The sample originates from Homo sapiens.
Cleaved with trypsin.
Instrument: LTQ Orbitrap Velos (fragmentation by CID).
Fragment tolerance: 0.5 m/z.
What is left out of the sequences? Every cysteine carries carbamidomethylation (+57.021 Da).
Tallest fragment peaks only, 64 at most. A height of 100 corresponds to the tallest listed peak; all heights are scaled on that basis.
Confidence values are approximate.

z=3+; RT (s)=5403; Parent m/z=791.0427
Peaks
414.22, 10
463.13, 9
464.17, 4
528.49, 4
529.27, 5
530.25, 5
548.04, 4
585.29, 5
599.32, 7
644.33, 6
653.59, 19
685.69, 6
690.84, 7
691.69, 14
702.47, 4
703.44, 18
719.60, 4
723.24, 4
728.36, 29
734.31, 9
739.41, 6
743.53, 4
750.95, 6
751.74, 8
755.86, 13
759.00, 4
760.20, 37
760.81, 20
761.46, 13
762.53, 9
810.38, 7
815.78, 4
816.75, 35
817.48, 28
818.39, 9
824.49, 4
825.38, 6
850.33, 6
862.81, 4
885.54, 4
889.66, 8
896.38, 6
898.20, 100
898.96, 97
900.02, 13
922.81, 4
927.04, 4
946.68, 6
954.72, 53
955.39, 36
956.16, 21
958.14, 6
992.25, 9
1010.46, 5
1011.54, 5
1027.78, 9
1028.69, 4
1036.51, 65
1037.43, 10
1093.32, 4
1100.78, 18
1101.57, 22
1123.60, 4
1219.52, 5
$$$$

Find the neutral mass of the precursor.
Result 2370.106 Da; calc: (m/z − 1.00728) × 3.

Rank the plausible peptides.
GLEYLYLNVHDEDR[Label:13C(6)15N(4)]DDQTR[Label:13C(6)15N(4)]
Assignment confidence: 0.99

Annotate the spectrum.
898.20 (y14++); 1036.51 (y16++); 954.72 (y15++); 760.20 (y12++); 816.75 (y13++); 653.59 (b16+++ or y10++); 1100.78 (y17++); 703.44 (y11++); 691.69 (y16+++); 414.22 (y3); 463.13 (b4); 810.38 (y6); 644.33 (y5); 739.41 (b6); 585.29 (y9++); 529.27 (y4)

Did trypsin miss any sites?
No missed cleavages.

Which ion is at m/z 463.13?
The signal at m/z 463.13 corresponds to b4, namely the first 4 residues (GLEY), charge 1+.

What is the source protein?
Cytoplasmic dynein 1 light intermediate chain 1 (DYNC1LI1, Q9Y6G9), residues 98 to 116.